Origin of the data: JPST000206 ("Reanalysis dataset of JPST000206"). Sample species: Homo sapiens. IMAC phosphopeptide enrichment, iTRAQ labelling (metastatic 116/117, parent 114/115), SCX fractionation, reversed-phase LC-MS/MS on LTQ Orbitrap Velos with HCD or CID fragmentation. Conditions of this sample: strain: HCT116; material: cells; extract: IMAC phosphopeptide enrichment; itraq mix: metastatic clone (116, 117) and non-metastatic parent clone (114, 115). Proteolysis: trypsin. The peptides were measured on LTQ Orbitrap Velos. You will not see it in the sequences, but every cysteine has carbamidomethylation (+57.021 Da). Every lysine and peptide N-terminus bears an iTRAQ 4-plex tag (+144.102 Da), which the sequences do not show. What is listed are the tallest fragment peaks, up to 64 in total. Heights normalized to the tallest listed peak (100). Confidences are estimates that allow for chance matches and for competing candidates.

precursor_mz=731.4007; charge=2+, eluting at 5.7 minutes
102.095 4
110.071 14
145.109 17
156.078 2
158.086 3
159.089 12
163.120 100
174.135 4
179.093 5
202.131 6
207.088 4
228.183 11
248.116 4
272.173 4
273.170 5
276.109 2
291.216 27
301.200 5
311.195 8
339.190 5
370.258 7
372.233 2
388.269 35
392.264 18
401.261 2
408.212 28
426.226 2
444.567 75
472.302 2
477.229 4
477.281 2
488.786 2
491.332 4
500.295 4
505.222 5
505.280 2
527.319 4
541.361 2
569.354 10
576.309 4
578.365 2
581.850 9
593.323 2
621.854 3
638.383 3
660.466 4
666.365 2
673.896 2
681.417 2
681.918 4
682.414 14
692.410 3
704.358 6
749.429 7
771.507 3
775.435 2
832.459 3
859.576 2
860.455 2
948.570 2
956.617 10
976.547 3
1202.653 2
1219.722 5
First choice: GHS[+79.9663]PAQKPK (high, 99%)
Modifications: phosphorylation on S3 | Intensity explained: 38% | Backbone bonds with an ion: 6 of 8 | Source protein: Zinc finger protein 638 (ZNF638, Q14966) | Precursor neutral mass: 1460.787 Da
Assignments:
388.269,y2
408.212,b3-H3PO4
291.216,y1
145.109,cleaved tag
110.071,imm. H
682.414,p-H3PO4^2+
956.617,y6
569.354,internal PAQK
581.850,y8-H3PO4^2+
311.195,a2
370.258,y2-H2O
202.131,b1
704.358,b6-H3PO4
339.190,b2
660.466,y3
576.309,b5-H3PO4
174.135,a1
472.302,internal AQK
488.786,b7-H3PO4^2+